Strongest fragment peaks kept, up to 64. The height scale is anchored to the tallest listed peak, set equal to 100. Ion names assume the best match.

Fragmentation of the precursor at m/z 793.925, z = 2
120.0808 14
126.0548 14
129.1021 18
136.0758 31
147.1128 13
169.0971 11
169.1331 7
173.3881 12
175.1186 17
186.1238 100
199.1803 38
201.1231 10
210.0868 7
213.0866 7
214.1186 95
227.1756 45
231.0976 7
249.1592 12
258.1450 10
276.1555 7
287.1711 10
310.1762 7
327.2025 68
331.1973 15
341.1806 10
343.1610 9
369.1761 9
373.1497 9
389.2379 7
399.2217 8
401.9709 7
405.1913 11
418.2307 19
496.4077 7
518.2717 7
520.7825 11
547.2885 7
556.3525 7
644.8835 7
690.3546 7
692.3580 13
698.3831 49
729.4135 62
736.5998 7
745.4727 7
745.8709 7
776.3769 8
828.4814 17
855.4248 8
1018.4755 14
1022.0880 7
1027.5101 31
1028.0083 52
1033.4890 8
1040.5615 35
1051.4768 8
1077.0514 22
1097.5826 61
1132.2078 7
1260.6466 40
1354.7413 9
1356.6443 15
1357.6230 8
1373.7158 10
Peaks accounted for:
147.11: y1 +K
331.20: y3 +PS
418.23: y4 +S
729.41: y7 +PTI
828.48: y8 +V
1040.56: y10 +PD
520.78: y10 2+
1097.58: y11 +G
1260.65: y12 +Y
214.12: b2 +NV
327.20: b3 +L
547.29: b5 +YG
129.10: y1-H2O
310.18: b3-NH3
186.12: a2
201.12: IS internal
213.09: PD internal
369.18: GPDV internal
399.22: PTIS internal
136.08: imm(Y)
Assignment: NVLYGPDVPTISPSK, 99%
PTMs: none
Elemental formula: C72H115N17O23
Theoretical neutral mass: 1585.8352 Da
Measured neutral mass: 1585.835 Da
Specificity: one end was not made by the enzyme

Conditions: Label-free metaproteomics of stool microbes from healthy volunteers and ulcerative colitis patients, run in parallel with 16S rRNA sequencing, to find proteins differing between the groups. A subset of samples was also enriched with a biotinylated fluorophosphonate probe to profile active serine hydrolases. Peptides were generated by digestion with trypsin. Spectra were recorded on Orbitrap Fusion using HCD fragmentation.